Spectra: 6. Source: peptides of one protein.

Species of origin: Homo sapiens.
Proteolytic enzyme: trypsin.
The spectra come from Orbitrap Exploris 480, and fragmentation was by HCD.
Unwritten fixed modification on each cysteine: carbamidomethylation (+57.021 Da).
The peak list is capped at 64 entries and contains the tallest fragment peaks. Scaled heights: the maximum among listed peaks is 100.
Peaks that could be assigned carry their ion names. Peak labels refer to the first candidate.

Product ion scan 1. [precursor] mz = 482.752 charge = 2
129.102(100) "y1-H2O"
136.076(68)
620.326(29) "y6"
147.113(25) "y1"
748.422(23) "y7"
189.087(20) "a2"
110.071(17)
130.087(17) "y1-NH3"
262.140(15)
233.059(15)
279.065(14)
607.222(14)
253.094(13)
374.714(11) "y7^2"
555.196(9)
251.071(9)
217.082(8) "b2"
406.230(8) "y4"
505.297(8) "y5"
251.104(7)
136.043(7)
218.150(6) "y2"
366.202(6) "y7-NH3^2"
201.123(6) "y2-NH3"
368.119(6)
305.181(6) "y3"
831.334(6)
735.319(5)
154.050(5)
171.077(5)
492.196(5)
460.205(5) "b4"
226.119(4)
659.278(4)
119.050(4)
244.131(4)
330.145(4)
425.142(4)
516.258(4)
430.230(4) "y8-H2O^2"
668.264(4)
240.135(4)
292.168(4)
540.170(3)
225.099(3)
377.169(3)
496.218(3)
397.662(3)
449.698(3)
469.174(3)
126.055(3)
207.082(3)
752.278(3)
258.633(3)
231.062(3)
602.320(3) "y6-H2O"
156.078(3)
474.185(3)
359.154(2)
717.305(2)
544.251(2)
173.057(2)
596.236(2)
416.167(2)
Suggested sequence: SEKDVTSAK
Conf.: 99%

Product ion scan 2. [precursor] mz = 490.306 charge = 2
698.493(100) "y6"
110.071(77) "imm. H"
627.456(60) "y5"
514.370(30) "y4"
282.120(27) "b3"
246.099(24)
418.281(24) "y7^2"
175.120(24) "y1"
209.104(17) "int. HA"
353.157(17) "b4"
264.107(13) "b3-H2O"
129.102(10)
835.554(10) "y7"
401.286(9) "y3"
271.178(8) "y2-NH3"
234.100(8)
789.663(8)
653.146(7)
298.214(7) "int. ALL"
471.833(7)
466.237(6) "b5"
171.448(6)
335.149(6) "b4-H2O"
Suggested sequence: GSHALLLLR
Conf.: 99%

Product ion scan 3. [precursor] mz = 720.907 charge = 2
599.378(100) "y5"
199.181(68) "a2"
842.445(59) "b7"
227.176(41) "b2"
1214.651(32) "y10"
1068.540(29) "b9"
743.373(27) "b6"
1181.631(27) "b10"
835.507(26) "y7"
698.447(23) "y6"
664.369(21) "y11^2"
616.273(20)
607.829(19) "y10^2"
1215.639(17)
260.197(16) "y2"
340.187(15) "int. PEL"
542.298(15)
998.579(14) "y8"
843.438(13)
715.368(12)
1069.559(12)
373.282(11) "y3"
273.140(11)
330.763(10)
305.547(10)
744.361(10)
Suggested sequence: LLESYHVPELIK
Conf.: 99%

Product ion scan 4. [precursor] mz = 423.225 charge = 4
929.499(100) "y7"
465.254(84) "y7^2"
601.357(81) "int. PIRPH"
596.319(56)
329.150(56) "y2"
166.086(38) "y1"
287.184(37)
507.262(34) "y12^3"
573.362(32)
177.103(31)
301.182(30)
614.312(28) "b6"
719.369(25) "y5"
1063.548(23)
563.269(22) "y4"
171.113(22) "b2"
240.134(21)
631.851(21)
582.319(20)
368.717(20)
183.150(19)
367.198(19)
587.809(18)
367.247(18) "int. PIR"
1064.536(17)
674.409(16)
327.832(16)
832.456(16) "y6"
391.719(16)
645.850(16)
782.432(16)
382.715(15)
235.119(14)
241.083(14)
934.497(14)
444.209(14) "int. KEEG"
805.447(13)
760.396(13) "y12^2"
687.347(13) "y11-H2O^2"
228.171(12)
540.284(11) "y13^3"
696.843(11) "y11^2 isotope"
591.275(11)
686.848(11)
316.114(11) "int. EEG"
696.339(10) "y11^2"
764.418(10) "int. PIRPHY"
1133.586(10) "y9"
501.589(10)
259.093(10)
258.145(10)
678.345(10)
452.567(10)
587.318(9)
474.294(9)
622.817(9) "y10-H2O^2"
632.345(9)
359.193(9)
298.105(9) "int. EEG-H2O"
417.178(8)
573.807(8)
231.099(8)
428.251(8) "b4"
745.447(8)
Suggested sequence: AVKEEGFPIRPHYF
Conf.: 99%

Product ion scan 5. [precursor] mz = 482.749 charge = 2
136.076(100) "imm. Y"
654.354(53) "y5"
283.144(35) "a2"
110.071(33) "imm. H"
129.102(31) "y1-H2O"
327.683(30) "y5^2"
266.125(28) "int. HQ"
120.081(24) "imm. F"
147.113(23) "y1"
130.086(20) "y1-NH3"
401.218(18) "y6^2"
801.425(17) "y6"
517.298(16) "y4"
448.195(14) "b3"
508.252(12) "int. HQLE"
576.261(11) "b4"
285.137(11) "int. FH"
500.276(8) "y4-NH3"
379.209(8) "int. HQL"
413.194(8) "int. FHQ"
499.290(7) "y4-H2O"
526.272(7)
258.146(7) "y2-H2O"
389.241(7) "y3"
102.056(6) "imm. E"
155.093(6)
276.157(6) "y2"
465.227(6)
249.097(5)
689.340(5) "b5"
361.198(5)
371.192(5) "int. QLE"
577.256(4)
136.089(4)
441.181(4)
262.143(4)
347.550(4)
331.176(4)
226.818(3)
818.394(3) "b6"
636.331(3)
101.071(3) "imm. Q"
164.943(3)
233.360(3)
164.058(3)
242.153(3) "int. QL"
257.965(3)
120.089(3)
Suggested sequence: YFHQLEK
Conf.: 99%

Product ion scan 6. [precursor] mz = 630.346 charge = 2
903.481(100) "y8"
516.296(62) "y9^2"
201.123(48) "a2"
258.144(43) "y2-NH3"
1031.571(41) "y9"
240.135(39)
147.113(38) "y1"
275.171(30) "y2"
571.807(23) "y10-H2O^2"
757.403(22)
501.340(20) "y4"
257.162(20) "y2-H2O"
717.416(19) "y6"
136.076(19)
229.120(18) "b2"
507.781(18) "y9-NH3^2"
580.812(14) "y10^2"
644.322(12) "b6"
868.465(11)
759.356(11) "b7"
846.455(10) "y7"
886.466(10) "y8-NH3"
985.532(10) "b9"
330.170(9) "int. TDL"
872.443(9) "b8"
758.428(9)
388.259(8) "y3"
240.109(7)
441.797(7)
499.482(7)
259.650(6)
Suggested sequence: VEKGETDLIQK
Conf.: 99%

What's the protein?
Leucine-rich PPR motif-containing protein, mitochondrial (LRPPRC, P42704).

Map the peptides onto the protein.
GSHALLLLR (120-128), AVKEEGFPIRPHYF (429-442), YFHQLEK (607-613), LLESYHVPELIK (629-640), VEKGETDLIQK (866-876), SEKDVTSAK (1330-1338).

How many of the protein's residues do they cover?
In residues: 62 of 1394, or 4%.